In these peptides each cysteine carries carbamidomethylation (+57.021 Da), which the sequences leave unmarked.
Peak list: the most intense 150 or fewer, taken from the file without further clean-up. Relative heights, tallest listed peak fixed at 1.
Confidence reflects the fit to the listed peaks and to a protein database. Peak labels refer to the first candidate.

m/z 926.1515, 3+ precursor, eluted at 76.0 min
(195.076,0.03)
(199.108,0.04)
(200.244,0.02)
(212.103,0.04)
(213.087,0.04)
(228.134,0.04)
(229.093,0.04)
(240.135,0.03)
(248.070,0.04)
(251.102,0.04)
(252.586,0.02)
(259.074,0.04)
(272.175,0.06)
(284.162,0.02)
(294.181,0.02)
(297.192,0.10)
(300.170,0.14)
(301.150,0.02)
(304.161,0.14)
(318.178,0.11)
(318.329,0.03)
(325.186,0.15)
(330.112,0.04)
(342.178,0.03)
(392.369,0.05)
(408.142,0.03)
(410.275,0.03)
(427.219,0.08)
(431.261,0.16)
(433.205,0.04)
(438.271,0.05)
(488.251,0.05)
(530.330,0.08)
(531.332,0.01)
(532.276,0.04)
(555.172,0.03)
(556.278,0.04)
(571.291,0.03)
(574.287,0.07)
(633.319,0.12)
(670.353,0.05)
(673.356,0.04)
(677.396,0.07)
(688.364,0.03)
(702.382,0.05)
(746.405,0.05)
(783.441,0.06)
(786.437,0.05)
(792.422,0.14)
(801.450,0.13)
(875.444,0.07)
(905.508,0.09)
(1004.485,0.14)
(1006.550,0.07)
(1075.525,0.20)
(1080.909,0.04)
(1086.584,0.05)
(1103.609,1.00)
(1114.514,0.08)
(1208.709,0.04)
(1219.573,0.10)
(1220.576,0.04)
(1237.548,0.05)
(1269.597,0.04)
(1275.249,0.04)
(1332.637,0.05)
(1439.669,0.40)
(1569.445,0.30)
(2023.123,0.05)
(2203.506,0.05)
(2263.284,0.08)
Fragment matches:
y3 +NGK: 318.178
y4 +I: 431.261
y5 +V: 530.330
y6 +F: 677.396
y7 +D: 792.422
y8 +I: 905.508
y9 +T: 1006.550
y10 +P: 1103.609
b4: 325.186
b5 +I: 438.271
b7 +YT: 702.382
b8 +V: 801.450
b12: 1219.573
y3-NH3: 301.150
y10-NH3: 1086.584
b8-H2O: 783.441
a4: 297.192
a5: 410.275
PT internal: 199.108
PGG internal: 212.103
NI internal: 228.134
NN internal: 229.093
SC internal: 248.070
NIN internal: 342.178
PTID internal: 427.219
PGGIY internal: 488.251
PTIDF internal: 574.287
PTIDFV internal: 673.356
y5 isotope: 531.332
b12 isotope: 1220.576
Assignment: LPGGIYTVSCGNINNLPTIDFVINGK
Est. probability: 0.99
Modified residues: only the fixed ones
Error: +2.2 ppm
Explained intensity: 51%
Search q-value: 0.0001
Order not fixed by the main ion series: L1-G4, Y6-T7, S9-N12, I13-L16, N24-K26
Further peaks fit a co-eluting peptide: YDEM[Oxidation]VDAMKEVVEM[Oxidation]AEELTVEER [z=3] - y2 304.161, b3 408.142, y3 433.205, y4 532.276, b4 555.172, y5 633.319, y6 746.405, y7 875.444, y8 1004.485, y9 1075.525

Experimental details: Biological source: Schistosoma mansoni. Experimental condition: material: esophageal fragment; time: adult, 45 days after mouse infection. Proteolysis: trypsin.